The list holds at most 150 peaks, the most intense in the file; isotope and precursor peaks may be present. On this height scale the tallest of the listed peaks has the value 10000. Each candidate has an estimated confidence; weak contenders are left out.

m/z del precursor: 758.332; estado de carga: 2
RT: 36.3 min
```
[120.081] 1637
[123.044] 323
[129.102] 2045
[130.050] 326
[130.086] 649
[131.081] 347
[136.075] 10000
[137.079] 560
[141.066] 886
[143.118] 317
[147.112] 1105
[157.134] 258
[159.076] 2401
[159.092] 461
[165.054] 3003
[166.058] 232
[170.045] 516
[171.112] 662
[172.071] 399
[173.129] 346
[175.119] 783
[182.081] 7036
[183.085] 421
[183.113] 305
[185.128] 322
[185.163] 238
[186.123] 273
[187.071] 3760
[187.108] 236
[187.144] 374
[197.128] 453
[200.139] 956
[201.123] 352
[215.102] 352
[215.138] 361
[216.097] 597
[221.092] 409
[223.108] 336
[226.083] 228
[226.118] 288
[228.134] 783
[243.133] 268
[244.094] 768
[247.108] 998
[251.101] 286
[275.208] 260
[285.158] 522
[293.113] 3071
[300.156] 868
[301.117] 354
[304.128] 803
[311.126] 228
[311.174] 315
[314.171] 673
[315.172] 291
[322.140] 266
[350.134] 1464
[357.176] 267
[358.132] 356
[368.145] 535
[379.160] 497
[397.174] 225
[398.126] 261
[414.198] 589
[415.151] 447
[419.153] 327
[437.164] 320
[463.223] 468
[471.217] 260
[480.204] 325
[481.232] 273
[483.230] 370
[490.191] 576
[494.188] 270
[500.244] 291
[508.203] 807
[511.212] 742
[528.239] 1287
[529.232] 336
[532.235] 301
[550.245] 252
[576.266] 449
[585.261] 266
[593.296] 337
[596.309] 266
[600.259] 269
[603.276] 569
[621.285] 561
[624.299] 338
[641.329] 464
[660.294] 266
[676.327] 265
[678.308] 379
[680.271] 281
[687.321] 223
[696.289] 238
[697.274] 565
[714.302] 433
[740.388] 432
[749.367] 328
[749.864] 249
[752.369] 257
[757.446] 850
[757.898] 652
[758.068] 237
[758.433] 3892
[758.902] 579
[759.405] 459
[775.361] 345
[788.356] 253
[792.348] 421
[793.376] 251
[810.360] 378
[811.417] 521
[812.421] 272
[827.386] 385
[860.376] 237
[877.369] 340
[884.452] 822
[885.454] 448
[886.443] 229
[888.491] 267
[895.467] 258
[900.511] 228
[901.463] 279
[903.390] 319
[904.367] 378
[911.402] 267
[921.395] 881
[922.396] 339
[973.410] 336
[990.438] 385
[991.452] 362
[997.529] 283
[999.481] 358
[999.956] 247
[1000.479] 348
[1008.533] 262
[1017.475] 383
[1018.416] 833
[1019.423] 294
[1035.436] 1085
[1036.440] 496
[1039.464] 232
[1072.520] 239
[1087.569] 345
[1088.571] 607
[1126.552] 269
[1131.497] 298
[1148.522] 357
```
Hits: {"ASYGELGNENIGEY": "99%"}
Modifications: none | Calculated mass: 1514.6525 Da | Explained intensity: 53% | Cleavages seen: 12 of 13
Fragment annotation: 131.08 -> a2, 136.08 -> Y immonium, 137.08 -> Y immonium isotope, 141.07 -> b2-H2O, 143.12 -> LG-CO internal, 159.08 -> b2, 171.11 -> LG internal, 172.07 -> GN internal, 182.08 -> y1, 183.09 -> y1 isotope, 187.07 -> GE internal, 200.14 -> NI-CO internal, 215.14 -> EL-CO internal, 216.10 -> NE-CO internal, 221.09 -> YG internal, 223.11 -> SY-CO internal, 226.08 -> NE-H2O internal, 228.13 -> NI internal, 243.13 -> EL internal, 244.09 -> NE internal, 251.10 -> SY internal, 285.16 -> LGN internal, 293.11 -> y2-H2O, 300.16 -> GEL internal, 304.13 -> b3-H2O, 311.13 -> y2, 322.14 -> b3, 350.13 -> y3-H2O, 357.18 -> ENI internal, 368.15 -> y3, 379.16 -> b4, 414.20 -> ELGN internal, 437.16 -> SYGE internal, 463.22 -> y4-H2O, 471.22 -> NENI internal, 481.23 -> y4, 490.19 -> b5-H2O, 508.20 -> b5, 593.30 -> a6, 603.28 -> b6-H2O, 621.29 -> b6, 660.29 -> b7-H2O, 678.31 -> b7, 792.35 -> b8, 877.37 -> y8-H2O, 903.39 -> b9-H2O, 904.37 -> b9-NH3, 921.40 -> b9, 922.40 -> b9 isotope, 1018.42 -> b10-NH3, 1019.42 -> b10-NH3 isotope, 1035.44 -> b10, 1036.44 -> b10 isotope, 1131.50 -> b11-NH3, 1148.52 -> b11

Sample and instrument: The enzyme used for digestion was trypsin. Fragmentation was carried out by HCD, with Q Exactive HF as the instrument.